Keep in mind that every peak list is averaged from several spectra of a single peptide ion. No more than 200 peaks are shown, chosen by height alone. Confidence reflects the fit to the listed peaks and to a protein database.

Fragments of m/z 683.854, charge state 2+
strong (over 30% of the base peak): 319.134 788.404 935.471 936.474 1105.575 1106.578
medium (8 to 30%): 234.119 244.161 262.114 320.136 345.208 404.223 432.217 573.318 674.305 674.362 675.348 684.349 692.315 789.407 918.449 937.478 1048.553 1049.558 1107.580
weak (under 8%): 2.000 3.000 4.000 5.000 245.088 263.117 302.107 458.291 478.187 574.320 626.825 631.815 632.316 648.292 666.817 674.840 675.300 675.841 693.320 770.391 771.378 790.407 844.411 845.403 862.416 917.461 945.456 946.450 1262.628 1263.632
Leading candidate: NFGIFNTDLTPK - firm
Intensity explained: 83%
Backbone bonds with an ion: 10 of 11
Assignments:
234.12 → a2
244.16 → y2
245.09 → b2-NH3
262.11 → b2
263.12 → b2 isotope
302.11 → b3-NH3
319.13 → b3
320.14 → b3 isotope
345.21 → y3
404.22 → a4
432.22 → b4
458.29 → y4
478.19 → internal FNTD
573.32 → y5
574.32 → y5 isotope
626.83 → y11 2+
674.36 → y6
674.84 → p-H2O 2+
770.39 → y7-H2O
771.38 → y7-NH3
788.40 → y7
789.41 → y7 isotope
790.41 → y7 2nd isotope
917.46 → y8-H2O
918.45 → y8-NH3
935.47 → y8
936.47 → y8 isotope
937.48 → y8 2nd isotope
1048.55 → y9
1049.56 → y9 isotope
1105.58 → y10
1106.58 → y10 isotope
1107.58 → y10 2nd isotope

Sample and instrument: Source species: Zea mays. MS2 fragmentation method: CID.